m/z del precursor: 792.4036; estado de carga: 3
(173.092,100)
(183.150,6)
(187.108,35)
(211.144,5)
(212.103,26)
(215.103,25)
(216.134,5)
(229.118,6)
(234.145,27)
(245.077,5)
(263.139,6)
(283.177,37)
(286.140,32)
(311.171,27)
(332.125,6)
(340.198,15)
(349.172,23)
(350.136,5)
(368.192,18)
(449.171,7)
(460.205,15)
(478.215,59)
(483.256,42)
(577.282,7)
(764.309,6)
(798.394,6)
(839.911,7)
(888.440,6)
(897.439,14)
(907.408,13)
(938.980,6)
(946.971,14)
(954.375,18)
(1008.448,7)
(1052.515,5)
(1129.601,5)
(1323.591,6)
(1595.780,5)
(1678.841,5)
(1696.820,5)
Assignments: 173.092 y2 +GP, 483.256 y6, 215.103 b2 +DV, 286.140 b3 +A, 764.309 b7, 1595.780 b14, 798.394 b14(2+), 1696.820 b15 +T, 897.439 b16(2+) +P, 946.971 b17(2+) +V, 1052.515 b20(2+) +PGG, 311.171 y4-18, 839.911 b15-18(2+), 888.440 b16-18(2+), 187.108 a2, 212.103 internal PGG, 245.077 internal DE, 350.136 internal AYD, 368.192 internal PGGVG
Potential peptides: {"DVAYDEAKERASFITPVPGGVGP": 0.90}
Theoretical neutral mass: 2374.1805 Da; Mass error: +3.6 ppm; Bond coverage: 9 of 22; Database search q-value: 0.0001; Protein: C-1-tetrahydrofolate synthase, cytoplasmic (Mthfd1, Q922D8); Organism: Mus musculus

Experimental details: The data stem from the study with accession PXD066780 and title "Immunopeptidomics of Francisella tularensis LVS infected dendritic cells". Which protease was used? None; the peptides were measured undigested. Tandem mass spectra were obtained on Q Exactive.